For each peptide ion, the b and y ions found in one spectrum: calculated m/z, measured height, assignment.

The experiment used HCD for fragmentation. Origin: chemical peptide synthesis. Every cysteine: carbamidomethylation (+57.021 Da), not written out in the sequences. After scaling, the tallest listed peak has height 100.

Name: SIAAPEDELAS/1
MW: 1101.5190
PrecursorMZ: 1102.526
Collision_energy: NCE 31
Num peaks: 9
201.123 31 b2
272.160 78 b3
290.171 6 y3
343.198 24 b4
684.320 6 b7
760.336 100 y7
813.362 19 b8
831.373 13 y8
926.447 9 b9

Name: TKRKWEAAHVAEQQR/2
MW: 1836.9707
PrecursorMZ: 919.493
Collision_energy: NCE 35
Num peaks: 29
175.119 71 y1
230.150 19 b2
303.178 23 y2
386.251 42 b3
431.236 58 y3
514.346 17 b4
554.804 25 b9²⁺
560.279 12 y4
604.338 25 b10²⁺
631.316 31 y5
639.857 17 b11²⁺
704.378 17 b12²⁺
730.384 21 y6
768.408 23 b13²⁺
804.921 52 y13²⁺
829.468 48 b6
832.437 29 b14²⁺
867.443 40 y7
868.969 23 y14²⁺
938.480 33 y8
971.542 27 b8
1009.517 100 y9
1108.601 23 b9
1138.560 44 y10
1207.669 23 b10
1278.707 12 b11
1324.639 62 y11
1407.749 38 b12
1452.734 58 y12

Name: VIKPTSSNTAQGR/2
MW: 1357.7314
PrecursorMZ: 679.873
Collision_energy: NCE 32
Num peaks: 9
213.160 5 b2
509.749 12 y10²⁺
532.284 1 y5
573.797 40 y11²⁺
733.359 3 y7
820.391 5 y8
921.438 7 y9
1018.491 100 y10
1146.586 7 y11